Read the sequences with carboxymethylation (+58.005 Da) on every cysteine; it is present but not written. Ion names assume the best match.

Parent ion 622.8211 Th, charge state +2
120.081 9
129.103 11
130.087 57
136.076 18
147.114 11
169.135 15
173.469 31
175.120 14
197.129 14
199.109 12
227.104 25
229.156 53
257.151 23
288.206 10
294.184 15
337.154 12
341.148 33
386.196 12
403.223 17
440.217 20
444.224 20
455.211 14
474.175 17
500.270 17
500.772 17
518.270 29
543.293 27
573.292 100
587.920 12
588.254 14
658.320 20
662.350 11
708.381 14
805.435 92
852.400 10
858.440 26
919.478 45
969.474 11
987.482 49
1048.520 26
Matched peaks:
| m/z | ion |
|---|---|
| 147.114 | y1 +K |
| 294.184 | y2 +F |
| 708.381 | y6 |
| 805.435 | y7 +P |
| 403.223 | y7²⁺ |
| 919.478 | y8 +N |
| 1048.520 | y9 +E |
| 573.292 | y10²⁺ +P |
| 197.129 | b2 +VP |
| 440.217 | b4 +EN |
| 852.400 | b8 |
| 129.103 | y1-H2O |
| 130.087 | y1-NH3 |
| 169.135 | a2 |
| 199.109 | internal PE-CO |
| 227.104 | internal PE |
| 341.148 | internal PEN |
| 120.081 | Imm-F |
Potential peptides: {"VPENPPSMVFK": "99%"}
PTMs: none
Calculated monoisotopic mass: 1243.6271 Da
Error: +0.4 ppm
Neutral mass: 1243.628 Da

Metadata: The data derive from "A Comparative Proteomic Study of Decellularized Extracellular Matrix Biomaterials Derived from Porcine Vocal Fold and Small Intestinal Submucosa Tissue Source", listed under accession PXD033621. The sample derives from Sus scrofa. Digest: trypsin. Instrument used: Orbitrap Fusion.